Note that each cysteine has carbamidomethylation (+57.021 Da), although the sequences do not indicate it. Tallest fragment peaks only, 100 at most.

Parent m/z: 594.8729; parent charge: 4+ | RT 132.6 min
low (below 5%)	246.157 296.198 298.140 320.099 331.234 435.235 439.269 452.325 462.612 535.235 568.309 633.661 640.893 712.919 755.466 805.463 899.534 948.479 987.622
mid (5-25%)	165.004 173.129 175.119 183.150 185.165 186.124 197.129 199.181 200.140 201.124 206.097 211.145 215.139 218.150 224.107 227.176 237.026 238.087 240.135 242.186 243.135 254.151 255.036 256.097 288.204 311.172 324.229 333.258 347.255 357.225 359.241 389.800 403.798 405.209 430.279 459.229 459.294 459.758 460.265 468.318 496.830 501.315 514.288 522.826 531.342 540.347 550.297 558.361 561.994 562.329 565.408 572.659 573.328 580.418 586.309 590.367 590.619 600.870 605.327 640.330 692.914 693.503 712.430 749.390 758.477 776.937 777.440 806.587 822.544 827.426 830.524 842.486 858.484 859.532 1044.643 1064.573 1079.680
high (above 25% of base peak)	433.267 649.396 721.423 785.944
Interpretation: LKKPILLEGSPGVGKTSLVGALAK - 99%
Modified residues: none
Elemental formula: C109H194N28O30
Theoretical neutral mass: 2375.4516 Da
Explained intensity: 65%
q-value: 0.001
Taxon: Homo sapiens
Neutral mass: 2375.462 Da
Fragment ions: 218.150: y2; 331.234: y3; 459.294: y5; 558.361: y6; 758.477: y8; 859.532: y9; 987.622: y10; 1044.643: y11; 522.826: y11^2+; 600.870: y13^2+; 649.396: y14^2+; 433.267: y14^3+; 692.914: y15^2+; 721.423: y16^2+; 785.944: y17^2+; 842.486: y18^2+; 561.994: y18^3+; 712.430: y22^3+; 242.186: b2; 580.418: b5; 693.503: b6; 347.255: b6^2+; 806.587: b7; 403.798: b7^2+; 468.318: b8^2+; 496.830: b9^2+; 1079.680: b10; 540.347: b10^2+; 200.140: y2-H2O; 201.124: y2-NH3; 776.937: y17-H2O^2+; 531.342: b10-H2O^2+; 590.367: parent-H2O^4+; 590.619: parent-NH3^4+; 183.150: internal-PI-CO; 186.124: internal-GK; 199.181: internal-IL-CO; 211.145: internal-PI; 215.139: internal-LE-CO; 227.176: internal-IL; 243.135: internal-LE; 254.151: internal-PGV; 311.172: internal-PGVG; 324.229: internal-PIL; 439.269: internal-PGVGK; 452.325: internal-KPIL; 562.329: y18^3+ isotope; 777.440: y17-H2O^2+ isotope

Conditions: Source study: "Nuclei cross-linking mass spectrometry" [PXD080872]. The analysed material came from Homo sapiens. Sample details: run type: fraction series; strain: HEK293; material: isolated nuclei; treatment: cross-linked with Azide-A-DSBSO; dose: 4 mM; extract: DBCO-enriched cross-linked peptides. Proteolysis: trypsin. Setup: Orbitrap Exploris 480, HCD.